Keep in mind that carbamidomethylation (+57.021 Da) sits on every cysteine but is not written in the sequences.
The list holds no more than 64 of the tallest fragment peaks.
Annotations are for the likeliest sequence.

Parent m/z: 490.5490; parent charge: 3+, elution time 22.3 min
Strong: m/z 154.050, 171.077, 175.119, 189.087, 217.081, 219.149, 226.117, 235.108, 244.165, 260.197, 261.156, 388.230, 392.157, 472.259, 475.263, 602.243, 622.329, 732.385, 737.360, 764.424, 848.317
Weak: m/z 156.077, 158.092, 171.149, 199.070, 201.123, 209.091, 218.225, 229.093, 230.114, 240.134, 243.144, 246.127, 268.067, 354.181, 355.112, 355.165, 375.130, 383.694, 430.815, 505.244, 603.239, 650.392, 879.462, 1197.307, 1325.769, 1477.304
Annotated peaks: 175.12 [y1], 388.23 [y3], 475.26 [y4], 622.33 [y5], 737.36 [y6], 243.14 [b2], 602.24 [b5], 848.32 [b7], 158.09 [y1-NH3], 226.12 [b2-NH3], 354.18 [b3-H2O], 355.17 [b3-NH3], 235.11 [b4-H2O 2+]
Interpretation: NKEDDMDFSNVR
Reliability: near certain
Other contenders: none
Chemical formula: C59H92N18O24S; Theoretical neutral mass: 1468.6253 Da; Intensity explained: 40%; Backbone bonds with an ion: 7 of 11; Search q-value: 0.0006; Neutral mass: 1468.625 Da; Order not shown by the fragments: N1-K2, E3-D5, N10-V11

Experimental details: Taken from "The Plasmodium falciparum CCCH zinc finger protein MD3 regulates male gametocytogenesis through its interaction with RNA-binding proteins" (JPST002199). BioID proximity labelling in gametocytes, streptavidin enrichment of biotinylated proteins, then LC-MS/MS proteomics. Sample details: organism: Plasmodium falciparum. The enzyme used for digestion was trypsin. Fragmentation | HCD.